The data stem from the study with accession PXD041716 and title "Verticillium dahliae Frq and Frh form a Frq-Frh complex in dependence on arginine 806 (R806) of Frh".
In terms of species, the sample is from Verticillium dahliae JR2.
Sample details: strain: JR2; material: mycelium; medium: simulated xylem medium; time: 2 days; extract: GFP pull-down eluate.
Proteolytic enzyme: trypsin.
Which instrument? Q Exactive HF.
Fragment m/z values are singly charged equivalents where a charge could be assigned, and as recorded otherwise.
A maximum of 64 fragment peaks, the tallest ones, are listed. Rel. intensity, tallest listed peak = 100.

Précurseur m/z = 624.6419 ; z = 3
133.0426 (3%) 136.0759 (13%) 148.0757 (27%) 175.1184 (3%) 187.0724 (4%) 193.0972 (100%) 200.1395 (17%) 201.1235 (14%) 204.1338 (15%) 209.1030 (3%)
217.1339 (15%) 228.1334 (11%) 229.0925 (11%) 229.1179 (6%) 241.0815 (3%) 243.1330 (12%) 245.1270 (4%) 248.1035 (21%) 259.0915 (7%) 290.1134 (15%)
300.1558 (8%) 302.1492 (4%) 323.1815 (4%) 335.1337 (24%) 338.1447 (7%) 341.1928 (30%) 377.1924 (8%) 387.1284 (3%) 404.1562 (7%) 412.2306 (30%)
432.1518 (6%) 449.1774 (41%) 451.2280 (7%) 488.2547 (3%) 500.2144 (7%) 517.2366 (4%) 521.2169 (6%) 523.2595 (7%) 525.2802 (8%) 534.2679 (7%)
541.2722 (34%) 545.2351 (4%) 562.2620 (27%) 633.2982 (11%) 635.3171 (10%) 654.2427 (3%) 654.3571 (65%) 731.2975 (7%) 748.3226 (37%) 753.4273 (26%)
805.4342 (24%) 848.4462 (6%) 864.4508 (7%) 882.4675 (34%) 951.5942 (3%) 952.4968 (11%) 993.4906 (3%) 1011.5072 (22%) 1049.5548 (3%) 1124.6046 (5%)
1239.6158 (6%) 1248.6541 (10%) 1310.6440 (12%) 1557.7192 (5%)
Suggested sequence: (cam)-YNNIADLEEVLEAHGK
Confidence in the match: likely
Measured neutral mass: 1870.904 Da
Fragment matches: 136.0759 (Y immonium) | 187.0724 (internal AD) | 193.0972 (a1) | 200.1395 (internal NI-CO) | 201.1235 (internal DL-CO) | 204.1338 (y2) | 209.1030 (internal AH) | 228.1334 (internal NI) | 229.0925 (internal NN) | 229.1179 (internal DL) | 241.0815 (internal EE-H2O) | 243.1330 (internal LE) | 259.0915 (internal EE) | 300.1558 (internal IAD) | 323.1815 (y3-H2O) | 335.1337 (b2) | 338.1447 (internal EAH) | 341.1928 (y3) | 412.2306 (y4) | 432.1518 (b3-NH3) | 449.1774 (b3) | 451.2280 (internal LEAH) | 523.2595 (y5-H2O) | 534.2679 (a4) | 541.2722 (y5) | 545.2351 (b4-NH3) | 562.2620 (b4) | 633.2982 (b5) | 654.3571 (y6) | 731.2975 (b6-NH3) | 748.3226 (b6) | 753.4273 (y7) | 864.4508 (y8-H2O) | 882.4675 (y8) | 993.4906 (y9-H2O) | 1011.5072 (y9) | 1124.6046 (y10) | 1239.6158 (y11) | 1310.6440 (y12)